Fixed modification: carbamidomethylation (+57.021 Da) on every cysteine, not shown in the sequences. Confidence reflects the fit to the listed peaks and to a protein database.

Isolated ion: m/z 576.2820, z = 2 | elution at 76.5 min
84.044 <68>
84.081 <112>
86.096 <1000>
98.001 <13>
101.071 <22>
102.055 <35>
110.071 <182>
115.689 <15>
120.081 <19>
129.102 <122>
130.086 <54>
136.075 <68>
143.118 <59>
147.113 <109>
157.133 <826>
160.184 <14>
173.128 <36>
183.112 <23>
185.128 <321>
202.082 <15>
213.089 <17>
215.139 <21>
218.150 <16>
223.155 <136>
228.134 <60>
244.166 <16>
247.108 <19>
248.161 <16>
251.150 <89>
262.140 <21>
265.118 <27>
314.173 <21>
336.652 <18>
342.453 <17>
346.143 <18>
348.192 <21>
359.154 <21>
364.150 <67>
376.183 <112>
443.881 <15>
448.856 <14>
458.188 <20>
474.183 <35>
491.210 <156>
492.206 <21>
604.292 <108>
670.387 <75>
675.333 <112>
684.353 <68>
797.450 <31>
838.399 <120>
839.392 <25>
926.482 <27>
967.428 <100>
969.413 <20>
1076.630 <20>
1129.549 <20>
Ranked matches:
1) AIEYAIDNDK (prob. 99%)
Modified residues: none
Elemental formula: C50H78N12O19
Calculated mass: 1150.5506 Da
Cleavages seen: 8 of 9
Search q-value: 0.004
Source protein: Isocitrate dehydrogenase [NADP] (icd, P56063)
Protein positions: 222-231
Residues the ladder does not order: A1-I2
Marked peaks: 86.096 imm L/I; 157.133 a_2; 185.128 b_2; 491.210 y_4; 129.102 y_1-H2O; 838.399 y_7; 376.183 y_3; 675.333 y_6; 84.081 imm K-NH3; 147.113 y_1; 604.292 y_5; 967.428 y_8; 84.044 imm E-H2O; 136.075 imm Y; 364.150 int EYA; 130.086 y_1-NH3; 102.055 imm E; 474.183 y_4-NH3; 348.192 int YAI; 314.173 b_3; 262.140 y_2; 359.154 y_3-NH3; 458.188 int IDND; 346.143 int EYA-H2O

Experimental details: Sample conditions: organism: Helicobacter pylori. Digested with trypsin.